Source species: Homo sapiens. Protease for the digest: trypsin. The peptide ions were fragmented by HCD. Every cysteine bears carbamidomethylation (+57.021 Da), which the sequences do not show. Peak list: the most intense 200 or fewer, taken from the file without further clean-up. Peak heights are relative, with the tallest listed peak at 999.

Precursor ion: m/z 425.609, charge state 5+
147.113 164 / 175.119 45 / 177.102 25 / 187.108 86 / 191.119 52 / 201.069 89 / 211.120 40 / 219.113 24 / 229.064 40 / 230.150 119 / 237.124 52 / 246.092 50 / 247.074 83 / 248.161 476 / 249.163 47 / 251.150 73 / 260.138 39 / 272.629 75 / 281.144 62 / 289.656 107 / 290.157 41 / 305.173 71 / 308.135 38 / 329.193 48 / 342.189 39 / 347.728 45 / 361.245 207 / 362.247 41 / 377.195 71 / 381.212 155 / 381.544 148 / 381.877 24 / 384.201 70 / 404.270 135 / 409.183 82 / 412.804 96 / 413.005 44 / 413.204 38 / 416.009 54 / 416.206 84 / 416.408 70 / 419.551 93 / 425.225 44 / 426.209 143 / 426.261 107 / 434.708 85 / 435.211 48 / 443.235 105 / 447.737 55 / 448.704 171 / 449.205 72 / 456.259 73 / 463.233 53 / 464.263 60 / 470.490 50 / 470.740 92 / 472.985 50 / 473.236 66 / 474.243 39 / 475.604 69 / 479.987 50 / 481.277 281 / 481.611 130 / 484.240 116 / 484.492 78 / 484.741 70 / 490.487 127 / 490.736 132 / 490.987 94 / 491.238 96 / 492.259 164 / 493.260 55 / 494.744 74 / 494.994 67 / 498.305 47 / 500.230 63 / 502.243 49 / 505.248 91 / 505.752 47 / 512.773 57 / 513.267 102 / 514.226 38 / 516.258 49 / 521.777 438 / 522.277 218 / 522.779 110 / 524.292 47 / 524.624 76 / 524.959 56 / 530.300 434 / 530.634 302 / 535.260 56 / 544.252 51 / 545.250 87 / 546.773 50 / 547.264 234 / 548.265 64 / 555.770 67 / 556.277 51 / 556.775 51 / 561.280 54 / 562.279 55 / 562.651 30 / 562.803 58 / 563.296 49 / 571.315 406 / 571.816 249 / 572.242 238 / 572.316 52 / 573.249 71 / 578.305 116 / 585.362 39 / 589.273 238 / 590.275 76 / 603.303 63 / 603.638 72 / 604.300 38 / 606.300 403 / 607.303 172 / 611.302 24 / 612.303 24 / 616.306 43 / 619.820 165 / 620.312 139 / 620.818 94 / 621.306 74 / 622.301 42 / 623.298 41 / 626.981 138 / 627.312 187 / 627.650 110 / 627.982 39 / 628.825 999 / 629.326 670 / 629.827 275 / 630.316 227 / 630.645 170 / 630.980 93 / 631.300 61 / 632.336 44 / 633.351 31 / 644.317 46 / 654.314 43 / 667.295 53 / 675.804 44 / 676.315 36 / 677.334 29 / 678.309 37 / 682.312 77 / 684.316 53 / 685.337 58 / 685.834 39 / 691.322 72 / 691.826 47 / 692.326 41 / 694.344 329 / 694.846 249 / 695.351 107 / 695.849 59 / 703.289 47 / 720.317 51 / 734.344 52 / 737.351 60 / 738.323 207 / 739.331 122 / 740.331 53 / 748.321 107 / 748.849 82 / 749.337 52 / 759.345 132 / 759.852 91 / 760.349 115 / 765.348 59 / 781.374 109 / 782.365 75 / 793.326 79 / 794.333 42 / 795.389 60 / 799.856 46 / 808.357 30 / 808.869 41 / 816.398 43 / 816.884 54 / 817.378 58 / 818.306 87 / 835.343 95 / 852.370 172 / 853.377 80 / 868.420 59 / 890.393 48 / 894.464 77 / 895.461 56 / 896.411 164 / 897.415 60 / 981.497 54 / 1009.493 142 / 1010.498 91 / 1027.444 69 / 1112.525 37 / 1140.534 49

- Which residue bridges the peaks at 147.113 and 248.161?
  Between the peaks lies a gap of 101.048, matching threonine (T), for which the residue mass is 101.048.

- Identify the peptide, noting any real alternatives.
    MNARTYMDVMREQHLTK [confident]

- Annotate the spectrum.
  147.113 -> y(1), 248.161 -> y(2), 361.245 -> y(3), 498.305 -> y(4), 456.259 -> y(7)^2+, 521.777 -> y(8)^2+, 571.315 -> y(9)^2+, 381.212 -> y(9)^3+, 628.825 -> y(10)^2+, 419.551 -> y(10)^3+, 694.344 -> y(11)^2+, 463.233 -> y(11)^3+, 603.303 -> y(14)^3+, 626.981 -> y(15)^3+, 246.092 -> b(2), 473.236 -> b(4), 737.351 -> b(6), 500.230 -> b(12)^3+, 230.150 -> y(2)-H2O, 481.277 -> y(4)-NH3, 305.173 -> y(5)-NH3^2+, 447.737 -> y(7)-NH3^2+, 512.773 -> y(8)-H2O^2+, 513.267 -> y(8)-NH3^2+, 562.803 -> y(9)-NH3^2+, 619.820 -> y(10)-H2O^2+, 620.312 -> y(10)-NH3^2+, 685.337 -> y(11)-H2O^2+, 229.064 -> b(2)-NH3, 720.317 -> b(6)-NH3, 676.315 -> b(11)-H2O^2+, 329.193 -> ART internal, 342.189 -> NAR internal, 443.235 -> NART internal, 492.259 -> ARTY internal, 502.243 -> DVMR internal, 516.258 -> VMRE internal, 545.250 -> MREQ internal, 249.163 -> y(2) isotope, 362.247 -> y(3) isotope, 381.544 -> y(9)^3+ isotope, 381.877 -> y(9)^3+ 2nd isotope, 474.243 -> b(4) isotope, 493.260 -> ARTY internal isotope, 522.277 -> y(8)^2+ isotope, 522.779 -> y(8)^2+ 2nd isotope, 571.816 -> y(9)^2+ isotope, 572.316 -> y(9)^2+ 2nd isotope, 603.638 -> y(14)^3+ isotope, 620.818 -> y(10)-NH3^2+ isotope, 627.312 -> y(15)^3+ isotope, 627.650 -> y(15)^3+ 2nd isotope, 627.982 -> y(15)^3+ 3rd isotope, 629.326 -> y(10)^2+ isotope, 629.827 -> y(10)^2+ 2nd isotope, 685.834 -> y(11)-H2O^2+ isotope, 694.846 -> y(11)^2+ isotope, 695.351 -> y(11)^2+ 2nd isotope, 695.849 -> y(11)^2+ 3rd isotope

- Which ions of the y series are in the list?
  y1, y2, y3, y4, y7, y8, y9, y10, y11, y14 and y15.